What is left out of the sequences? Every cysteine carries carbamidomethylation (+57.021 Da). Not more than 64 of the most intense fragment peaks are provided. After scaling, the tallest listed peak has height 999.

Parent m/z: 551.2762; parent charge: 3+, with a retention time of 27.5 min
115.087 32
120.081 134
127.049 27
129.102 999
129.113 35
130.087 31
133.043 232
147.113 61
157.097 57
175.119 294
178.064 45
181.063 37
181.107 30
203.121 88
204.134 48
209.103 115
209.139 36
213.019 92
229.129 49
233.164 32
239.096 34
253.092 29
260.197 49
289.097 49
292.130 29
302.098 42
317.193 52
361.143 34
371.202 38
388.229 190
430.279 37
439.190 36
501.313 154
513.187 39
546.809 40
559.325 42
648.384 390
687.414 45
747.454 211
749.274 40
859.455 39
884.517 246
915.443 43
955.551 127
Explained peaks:
y1: 175.12
y3: 317.19
y4: 388.23
y5: 501.31
y6: 648.38
y7: 747.45
y8: 884.52
y9: 955.55
y10^2+: 546.81
b2: 157.10
y2-NH3: 229.13
y4-NH3: 371.20
a2: 129.10
internal HA-CO: 181.11
internal HA: 209.10
internal DH: 253.09
internal CQ: 289.10
imm F: 120.08
imm R: 129.11
imm C(cam): 133.04
Call: GVCQDHAHVFIAAAR (0.99)
Monoisotopic mass: 1650.8049 Da | Precursor error: +1.1 ppm | Matched intensity: 77% | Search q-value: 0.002 | Protein: Transglutaminase-like enzyme, putative cysteine protease (SAMN04488557_3096, A0A1I7NRI2) | Observed mass: 1650.807 Da | Termini: one end was not made by the enzyme | Stretches of unproven order: G1-V2, C3-D5

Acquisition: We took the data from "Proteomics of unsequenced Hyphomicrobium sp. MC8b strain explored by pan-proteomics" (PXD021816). Sampled organism(s): Hyphomicrobium sp. MC8b. The sample: strain: MC8b; material: cells; medium: mineral minimal medium; time: exponential phase; genome: PRJEB40967. The protein sample was treated with trypsin for digestion. The instrument was Q Exactive HF.